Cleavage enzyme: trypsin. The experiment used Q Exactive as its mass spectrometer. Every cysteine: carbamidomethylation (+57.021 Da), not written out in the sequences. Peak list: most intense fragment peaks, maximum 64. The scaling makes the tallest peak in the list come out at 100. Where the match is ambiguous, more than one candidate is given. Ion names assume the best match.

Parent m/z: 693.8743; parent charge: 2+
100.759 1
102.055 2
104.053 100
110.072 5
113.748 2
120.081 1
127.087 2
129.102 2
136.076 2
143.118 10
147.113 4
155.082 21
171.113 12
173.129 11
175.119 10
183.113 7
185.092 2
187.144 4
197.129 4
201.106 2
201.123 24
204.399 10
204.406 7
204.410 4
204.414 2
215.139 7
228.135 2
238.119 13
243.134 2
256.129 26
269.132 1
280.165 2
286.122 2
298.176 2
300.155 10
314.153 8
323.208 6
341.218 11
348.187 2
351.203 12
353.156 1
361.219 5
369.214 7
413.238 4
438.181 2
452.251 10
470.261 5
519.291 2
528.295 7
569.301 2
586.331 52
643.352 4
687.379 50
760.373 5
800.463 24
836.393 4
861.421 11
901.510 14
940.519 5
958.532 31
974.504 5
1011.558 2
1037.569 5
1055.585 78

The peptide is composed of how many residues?
It has 13 residues.

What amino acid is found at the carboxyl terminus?
Arginine, i.e. R.

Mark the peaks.
104.05 immonium M, 1055.59 y(10), 586.33 y(5), 687.38 y(6), 958.53 y(9), 256.13 internal PGT, 800.46 y(7), 201.12 b(2), 155.08 internal PG, 901.51 y(8), 238.12 internal PGT-H2O, 173.13 a(2), 175.12 y(1), 314.15 b(3)-H2O, 369.21 internal PGTI, 183.11 b(2)-H2O, 528.30 y(10)++, 215.14 internal TI, 1037.57 y(10)-H2O, 470.26 internal PGTIT, 361.22 y(3), 940.52 y(9)-H2O, 187.14 internal TI-CO, 413.24 internal TITP, 197.13 internal TI-H2O, 127.09 internal PG-CO, 286.12 internal MPG, 569.30 y(5)-NH3, 519.29 y(10)-H2O++

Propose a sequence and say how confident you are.
LSMPGTITPQSVR, 99%

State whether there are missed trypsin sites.
It has none.